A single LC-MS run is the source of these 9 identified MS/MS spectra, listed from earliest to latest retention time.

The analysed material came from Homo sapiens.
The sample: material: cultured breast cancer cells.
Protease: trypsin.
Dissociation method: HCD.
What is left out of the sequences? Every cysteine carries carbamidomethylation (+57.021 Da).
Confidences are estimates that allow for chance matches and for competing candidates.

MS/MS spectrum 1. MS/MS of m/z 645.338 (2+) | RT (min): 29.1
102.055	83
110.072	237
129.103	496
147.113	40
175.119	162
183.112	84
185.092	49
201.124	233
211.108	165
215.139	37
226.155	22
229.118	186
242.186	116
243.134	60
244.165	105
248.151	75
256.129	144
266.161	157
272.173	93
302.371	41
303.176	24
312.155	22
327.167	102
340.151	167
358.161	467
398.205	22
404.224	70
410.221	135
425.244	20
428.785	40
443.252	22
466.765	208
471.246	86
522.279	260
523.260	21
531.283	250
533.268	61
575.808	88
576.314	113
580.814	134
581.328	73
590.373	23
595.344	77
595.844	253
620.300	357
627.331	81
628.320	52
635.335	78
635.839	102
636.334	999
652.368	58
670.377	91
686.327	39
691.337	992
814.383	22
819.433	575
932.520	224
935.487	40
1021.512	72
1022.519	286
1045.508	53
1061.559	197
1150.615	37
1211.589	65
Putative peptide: EVELKASETQR
Confidence: almost certain
Ions assigned:
* 102.06 = a1
* 175.12 = y1
* 201.12 = a2
* 211.11 = b2-H2O
* 215.14 = internal-EL-CO
* 229.12 = b2
* 242.19 = internal-LK
* 243.13 = internal-EL
* 303.18 = y2
* 340.15 = b3-H2O
* 358.16 = b3
* 404.22 = y3
* 410.22 = y7 2+
* 443.25 = a4
* 466.77 = y8 2+
* 471.25 = b4
* 522.28 = y9-H2O 2+
* 531.28 = y9 2+
* 533.27 = y4
* 580.81 = y10 2+
* 581.33 = b5-H2O
* 620.30 = y5
* 636.33 = precursor-H2O 2+
* 652.37 = b6-H2O
* 670.38 = b6
* 691.34 = y6
* 819.43 = y7
* 932.52 = y8
* 1061.56 = y9

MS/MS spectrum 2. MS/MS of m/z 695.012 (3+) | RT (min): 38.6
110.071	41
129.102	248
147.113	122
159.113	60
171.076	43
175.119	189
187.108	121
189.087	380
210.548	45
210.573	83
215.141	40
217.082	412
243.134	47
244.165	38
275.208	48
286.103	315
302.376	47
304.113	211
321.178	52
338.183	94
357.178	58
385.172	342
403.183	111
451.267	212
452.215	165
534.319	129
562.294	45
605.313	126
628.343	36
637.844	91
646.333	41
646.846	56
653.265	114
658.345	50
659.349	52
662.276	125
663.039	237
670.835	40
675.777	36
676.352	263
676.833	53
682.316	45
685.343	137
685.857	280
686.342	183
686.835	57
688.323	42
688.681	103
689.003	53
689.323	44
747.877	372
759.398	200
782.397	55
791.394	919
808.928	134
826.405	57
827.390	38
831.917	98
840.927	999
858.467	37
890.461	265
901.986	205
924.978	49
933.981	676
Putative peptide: SESVVSGLDSPAKTSSM[+15.9949]EKK
Confidence: almost certain
Ions assigned:
* 129.10 = y1-H2O
* 147.11 = y1
* 159.11 = internal-SV-CO
* 187.11 = internal-SV
* 189.09 = a2
* 217.08 = b2
* 275.21 = y2
* 286.10 = b3-H2O
* 304.11 = b3
* 385.17 = b4-H2O
* 403.18 = b4
* 605.31 = y11 2+
* 670.84 = b14-H2O 2+
* 689.00 = precursor-H2O 3+
* 747.88 = y14 2+
* 759.40 = y15-CH4SO 2+
* 782.40 = y15-H2O 2+
* 791.39 = y15 2+
* 808.93 = y16-CH4SO 2+
* 826.41 = y7
* 831.92 = y16-H2O 2+
* 840.93 = y16 2+
* 858.47 = y17-CH4SO 2+
* 890.46 = y17 2+
* 924.98 = y18-H2O 2+
* 933.98 = y18 2+

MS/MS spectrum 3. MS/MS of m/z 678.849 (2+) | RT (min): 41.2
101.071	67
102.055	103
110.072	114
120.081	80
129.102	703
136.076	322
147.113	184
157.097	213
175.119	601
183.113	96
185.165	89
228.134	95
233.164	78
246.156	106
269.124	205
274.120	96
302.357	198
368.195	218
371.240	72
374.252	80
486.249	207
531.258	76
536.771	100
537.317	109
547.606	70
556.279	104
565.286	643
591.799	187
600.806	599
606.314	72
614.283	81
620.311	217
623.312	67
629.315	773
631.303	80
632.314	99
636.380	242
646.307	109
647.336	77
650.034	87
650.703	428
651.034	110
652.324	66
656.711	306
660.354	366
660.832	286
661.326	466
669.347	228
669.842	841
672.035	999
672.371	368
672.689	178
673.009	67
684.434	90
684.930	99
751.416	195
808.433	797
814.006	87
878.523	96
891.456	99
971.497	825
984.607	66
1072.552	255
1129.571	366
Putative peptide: VGAGTYGDVYKAR
Confidence: almost certain
Ions assigned:
* 129.10 = a2
* 136.08 = imm(Y)
* 157.10 = b2
* 175.12 = y1
* 228.13 = b3
* 246.16 = y2
* 368.20 = b5-H2O
* 374.25 = y3
* 486.25 = y8 2+
* 531.26 = b6-H2O
* 536.77 = y9 2+
* 537.32 = y4
* 556.28 = b11 2+
* 565.29 = y10 2+
* 591.80 = b12 2+
* 600.81 = y11 2+
* 620.31 = y12-H2O 2+
* 629.32 = y12 2+
* 636.38 = y5
* 669.84 = precursor-H2O 2+
* 751.42 = y6
* 808.43 = y7
* 971.50 = y8
* 1072.55 = y9
* 1129.57 = y10

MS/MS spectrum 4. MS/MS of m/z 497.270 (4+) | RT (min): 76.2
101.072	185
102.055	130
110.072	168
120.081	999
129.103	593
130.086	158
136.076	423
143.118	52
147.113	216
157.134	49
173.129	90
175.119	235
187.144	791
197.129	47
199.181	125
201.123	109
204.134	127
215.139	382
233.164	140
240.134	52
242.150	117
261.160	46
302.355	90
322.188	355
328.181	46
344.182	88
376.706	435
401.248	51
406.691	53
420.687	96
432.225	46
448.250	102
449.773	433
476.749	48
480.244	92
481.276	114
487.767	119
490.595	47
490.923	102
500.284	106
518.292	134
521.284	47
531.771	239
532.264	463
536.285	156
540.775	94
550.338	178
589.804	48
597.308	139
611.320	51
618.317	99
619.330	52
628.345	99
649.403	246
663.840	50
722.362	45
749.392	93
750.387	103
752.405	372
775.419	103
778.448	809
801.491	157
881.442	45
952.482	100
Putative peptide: QKLFQFLQAEPHNSLGK with an M+1 precursor
Confidence: highly likely
Ions assigned:
* 101.07 = a1
* 102.06 = imm(E)
* 110.07 = imm(H)
* 120.08 = b2-H2O 2+
* 129.10 = y1-H2O
* 130.09 = y1-NH3
* 147.11 = y1
* 204.13 = y2
* 240.13 = b2-NH3
* 328.18 = y6 2+
* 376.71 = y7 2+
* 432.23 = y8-H2O 2+
* 476.75 = y9 2+
* 500.28 = b4-NH3
* 518.29 = y5
* 531.77 = y10-H2O 2+
* 532.26 = y10-NH3 2+
* 536.29 = internal-LFQF
* 540.78 = y10 2+
* 597.31 = y11 2+
* 628.35 = b5-NH3
* 752.41 = y7
* 775.42 = b6-NH3
* 881.44 = y8
* 952.48 = y9

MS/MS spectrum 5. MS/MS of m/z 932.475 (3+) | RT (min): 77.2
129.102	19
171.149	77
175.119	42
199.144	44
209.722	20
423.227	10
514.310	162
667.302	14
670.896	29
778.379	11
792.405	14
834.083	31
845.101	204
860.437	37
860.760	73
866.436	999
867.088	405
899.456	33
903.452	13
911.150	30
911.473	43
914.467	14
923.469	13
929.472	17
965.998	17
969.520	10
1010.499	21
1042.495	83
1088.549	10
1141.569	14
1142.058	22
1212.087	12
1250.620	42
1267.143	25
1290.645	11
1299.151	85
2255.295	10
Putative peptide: VVPPLDEDGRSLLSQM[+15.9949]LHYDPNKR
Confidence: highly likely
Ions assigned:
* 171.15 = a2
* 175.12 = y1
* 199.14 = b2
* 514.31 = y4
* 792.41 = y6
* 834.08 = y21 3+
* 866.44 = y22 3+
* 899.46 = y23 3+
* 911.15 = precursor-CH4SO 3+
* 929.47 = y7
* 966.00 = y16 2+
* 1141.57 = b20 2+
* 1250.62 = y21 2+
* 1267.14 = y22-CH4SO 2+
* 1290.65 = y22-NH3 2+
* 1299.15 = y22 2+

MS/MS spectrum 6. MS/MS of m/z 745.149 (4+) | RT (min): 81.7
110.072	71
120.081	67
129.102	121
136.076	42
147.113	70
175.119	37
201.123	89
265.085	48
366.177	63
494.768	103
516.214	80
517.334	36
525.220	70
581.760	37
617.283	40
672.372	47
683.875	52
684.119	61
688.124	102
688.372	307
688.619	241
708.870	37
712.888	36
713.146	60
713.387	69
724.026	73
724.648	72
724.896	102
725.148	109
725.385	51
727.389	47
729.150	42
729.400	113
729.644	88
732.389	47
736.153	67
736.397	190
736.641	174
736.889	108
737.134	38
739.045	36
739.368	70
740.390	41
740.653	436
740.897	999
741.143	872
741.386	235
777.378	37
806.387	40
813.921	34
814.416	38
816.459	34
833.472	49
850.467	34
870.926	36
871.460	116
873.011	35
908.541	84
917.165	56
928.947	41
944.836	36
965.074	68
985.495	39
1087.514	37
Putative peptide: EVHDSESHQLALQKEILM[+15.9949]LKDKLEK
Confidence: highly likely
Ions assigned:
* 110.07 = imm(H)
* 129.10 = y1-H2O
* 147.11 = y1
* 201.12 = a2
* 366.18 = b3
* 516.21 = b9-H2O 2+
* 517.33 = y4
* 525.22 = b9 2+
* 581.76 = b10 2+
* 617.28 = b11 2+
* 712.89 = y24 4+
* 729.15 = precursor-CH4SO 4+
* 729.40 = precursor-CH4SO 4+ M+1
* 729.64 = precursor-CH4SO 4+ M+2
* 740.65 = precursor-H2O 4+
* 740.90 = precursor-NH3 4+
* 741.14 = precursor-NH3 4+ M+1
* 816.46 = y13 2+
* 871.46 = y22 3+
* 873.01 = y14 2+
* 908.54 = y15 2+
* 917.17 = y23 3+
* 965.07 = y16 2+

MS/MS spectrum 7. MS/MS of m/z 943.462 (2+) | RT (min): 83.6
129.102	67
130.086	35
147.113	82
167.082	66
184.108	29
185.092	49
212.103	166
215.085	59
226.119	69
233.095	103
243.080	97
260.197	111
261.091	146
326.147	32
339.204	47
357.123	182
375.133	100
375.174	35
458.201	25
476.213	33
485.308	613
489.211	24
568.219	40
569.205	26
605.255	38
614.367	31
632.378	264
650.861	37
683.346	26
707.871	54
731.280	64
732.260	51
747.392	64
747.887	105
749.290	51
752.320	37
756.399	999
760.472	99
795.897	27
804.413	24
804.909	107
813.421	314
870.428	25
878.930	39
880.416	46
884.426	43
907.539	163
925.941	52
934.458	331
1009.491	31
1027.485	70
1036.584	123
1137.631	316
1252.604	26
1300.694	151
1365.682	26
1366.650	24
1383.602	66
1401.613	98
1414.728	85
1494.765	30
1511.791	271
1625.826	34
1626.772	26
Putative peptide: EMNPNYTEFKFPQIK
Confidence: almost certain
Ions assigned:
* 129.10 = y1-H2O
* 130.09 = y1-NH3
* 147.11 = y1
* 184.11 = internal-NP-CO
* 212.10 = internal-NP
* 226.12 = internal-PQ
* 233.10 = a2
* 243.08 = b2-H2O
* 260.20 = y2
* 261.09 = b2
* 326.15 = internal-NPN
* 339.20 = internal-PQI
* 357.12 = b3-H2O
* 375.13 = b3
* 476.21 = internal-PNYT
* 485.31 = y4
* 489.21 = internal-NPNY
* 568.22 = b5-H2O
* 569.21 = b5-NH3
* 605.26 = internal-PNYTE
* 632.38 = y5
* 707.87 = y11 2+
* 731.28 = b6-H2O
* 732.26 = b6-NH3
* 747.39 = y12-H2O 2+
* 747.89 = y12-NH3 2+
* 749.29 = b6
* 752.32 = internal-PNYTEF
* 756.40 = y12 2+
* 760.47 = y6
* 804.41 = y13-H2O 2+
* 804.91 = y13-NH3 2+
* 813.42 = y13 2+
* 870.43 = y14-NH3 2+
* 907.54 = y7
* 934.46 = precursor-H2O 2+
* 1036.58 = y8
* 1137.63 = y9
* 1300.69 = y10
* 1383.60 = b11-H2O
* 1401.61 = b11
* 1414.73 = y11
* 1494.77 = y12-NH3
* 1511.79 = y12
* 1625.83 = y13

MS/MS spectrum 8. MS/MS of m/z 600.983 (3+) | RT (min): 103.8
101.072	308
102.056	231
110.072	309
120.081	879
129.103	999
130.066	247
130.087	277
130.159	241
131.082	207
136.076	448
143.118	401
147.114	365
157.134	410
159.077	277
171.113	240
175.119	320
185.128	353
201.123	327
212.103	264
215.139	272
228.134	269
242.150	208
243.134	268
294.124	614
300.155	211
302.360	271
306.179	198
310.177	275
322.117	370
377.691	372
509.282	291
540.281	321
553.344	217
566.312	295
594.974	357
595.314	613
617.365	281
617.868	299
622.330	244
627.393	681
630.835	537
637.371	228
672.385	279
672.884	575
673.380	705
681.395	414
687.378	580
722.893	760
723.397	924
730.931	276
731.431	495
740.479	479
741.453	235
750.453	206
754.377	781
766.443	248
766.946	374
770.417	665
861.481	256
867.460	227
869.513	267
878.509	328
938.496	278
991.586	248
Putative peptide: [+42.0106]-QWALEDFEIGRPLGK
Confidence: almost certain
Ions assigned:
* 101.07 = imm(Q)
* 102.06 = imm(E)
* 120.08 = imm(F)
* 129.10 = y1-H2O
* 130.09 = y1-NH3
* 147.11 = y1
* 300.16 = internal-EIG
* 553.34 = y5-NH3
* 566.31 = y10 2+
* 594.97 = precursor-H2O 3+
* 595.31 = precursor-NH3 3+
* 627.39 = y6
* 630.84 = y11 2+
* 687.38 = y12 2+
* 722.89 = y13 2+
* 723.40 = y13 2+ M+1
* 740.48 = y7
* 869.51 = y8

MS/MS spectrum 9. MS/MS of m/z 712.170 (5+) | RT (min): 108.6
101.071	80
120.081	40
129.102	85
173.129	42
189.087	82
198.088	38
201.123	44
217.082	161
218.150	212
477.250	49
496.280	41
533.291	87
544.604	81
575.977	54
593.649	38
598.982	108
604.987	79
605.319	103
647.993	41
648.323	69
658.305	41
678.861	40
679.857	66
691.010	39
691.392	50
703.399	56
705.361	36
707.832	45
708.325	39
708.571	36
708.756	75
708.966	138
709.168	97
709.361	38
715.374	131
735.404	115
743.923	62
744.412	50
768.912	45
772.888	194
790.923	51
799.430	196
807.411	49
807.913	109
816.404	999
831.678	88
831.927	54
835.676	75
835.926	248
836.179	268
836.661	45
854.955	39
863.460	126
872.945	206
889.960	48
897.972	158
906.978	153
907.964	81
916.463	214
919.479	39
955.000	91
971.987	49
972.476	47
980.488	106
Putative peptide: SEIDNVKKQISNLQQSISDAEQRGENALKDAK
Confidence: highly likely
Ions assigned:
* 101.07 = imm(Q)
* 129.10 = y1-H2O
* 189.09 = a2
* 201.12 = y2-NH3
* 217.08 = b2
* 218.15 = y2
* 477.25 = y13 3+
* 533.29 = b14 3+
* 544.60 = y15 3+
* 575.98 = b15 3+
* 604.99 = b16 3+
* 605.32 = b16 3+ M+1
* 658.31 = b6
* 678.86 = b12 2+
* 679.86 = y12 2+
* 708.57 = precursor-H2O 5+
* 715.37 = y13 2+
* 735.40 = b13 2+
* 772.89 = y14 2+
* 790.92 = b14-NH3 2+
* 799.43 = b14 2+
* 816.40 = y15 2+
* 854.96 = b15-NH3 2+
* 863.46 = b15 2+
* 872.95 = y16 2+
* 889.96 = precursor 4+
* 897.97 = b16-H2O 2+
* 906.98 = b16 2+
* 916.46 = y17 2+
* 955.00 = b17-NH3 2+
* 980.49 = y18 2+